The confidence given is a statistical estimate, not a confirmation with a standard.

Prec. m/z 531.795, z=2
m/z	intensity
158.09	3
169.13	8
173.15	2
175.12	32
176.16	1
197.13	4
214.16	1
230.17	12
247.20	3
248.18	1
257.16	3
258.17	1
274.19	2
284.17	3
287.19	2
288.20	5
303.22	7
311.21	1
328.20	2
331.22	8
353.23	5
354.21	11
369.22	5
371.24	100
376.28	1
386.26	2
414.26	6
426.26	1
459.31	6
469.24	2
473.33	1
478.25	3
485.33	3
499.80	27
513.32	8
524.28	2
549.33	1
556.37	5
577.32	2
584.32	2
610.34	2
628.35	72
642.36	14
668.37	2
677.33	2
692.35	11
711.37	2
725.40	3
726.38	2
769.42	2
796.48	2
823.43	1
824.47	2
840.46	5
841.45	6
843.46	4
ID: (+229.16)-TM(+15.99)VDPVR (0.99)
Mods: a TMT 6/10/11-plex tag on the N-terminus and oxidation on M2
Chemical formula: C42[13C]4H80N11[15N]O14S
Theoretical neutral mass: 1061.5742 Da
Intensity explained: 78%
Bond coverage: 6 of 6
Measured neutral mass: 1061.575 Da
Order taken from the database: none
Peak annotations: 158.09 y1-NH3, 169.13 internal-PV-CO, 175.12 y1, 197.13 internal-PV, 230.17 tag ion, 257.16 y2-NH3, 274.19 y2, 303.22 a1, 331.22 b1, 353.23 y3-H2O, 354.21 y3-NH3, 371.24 y3, 414.26 b2-CH4SO, 469.24 y4-NH3, 478.25 b2, 499.80 precursor-CH4SO^2+, 513.32 b3-CH4SO, 549.33 a3, 577.32 b3, 628.35 b4-CH4SO, 668.37 y6-CH4SO, 692.35 b4, 725.40 b5-CH4SO, 824.47 b6-CH4SO

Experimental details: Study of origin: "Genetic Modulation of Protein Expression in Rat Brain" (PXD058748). Sample organism: Rattus norvegicus. Conditions of this sample: material: whole brain. Proteins were proteolysed with trypsin. Instrument: Orbitrap Fusion, HCD.